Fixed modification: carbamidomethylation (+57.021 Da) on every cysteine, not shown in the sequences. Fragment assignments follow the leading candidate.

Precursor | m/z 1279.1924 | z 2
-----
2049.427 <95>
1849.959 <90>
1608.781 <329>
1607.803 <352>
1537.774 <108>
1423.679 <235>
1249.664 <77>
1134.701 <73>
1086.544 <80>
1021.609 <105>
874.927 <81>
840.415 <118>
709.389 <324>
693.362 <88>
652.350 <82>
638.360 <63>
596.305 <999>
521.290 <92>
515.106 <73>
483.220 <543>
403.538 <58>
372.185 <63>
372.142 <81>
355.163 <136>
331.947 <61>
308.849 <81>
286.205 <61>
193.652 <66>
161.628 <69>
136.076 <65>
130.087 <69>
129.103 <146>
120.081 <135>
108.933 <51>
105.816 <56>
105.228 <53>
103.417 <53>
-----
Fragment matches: 521.290 (y5); 840.415 (y8 +STM); 1086.544 (y10 +FV); 1423.679 (y13 +SSY); 1607.803 (y15 +AI); 355.163 (b4); 483.220 (b5 +Q); 596.305 (b6 +L); 709.389 (b7 +I); 1021.609 (b10 +LKA); 1134.701 (b11 +I); 129.103 (y1-H2O); 130.087 (y1-NH3); 372.185 (TAAQ internal); 120.081 (Imm-F); 136.076 (Imm-Y)
Ranked matches: {"[Gln->pyro-Glu]-QTAAQLILKAISSYFVSTMSSSIK": "very likely"}
Modifications: cyclisation to pyroglutamate on the N-terminus; Chemical formula: C115H189N27O36S; Calculated mass: 2556.3509 Da; Error: +7.6 ppm; Matched intensity: 67%; Bond coverage: 10 of 23; Organism: Homo sapiens; Observed mass: 2556.370 Da

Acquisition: Sample from Homo sapiens. Protein digestion was performed with trypsin. MS/MS fragmentation: HCD.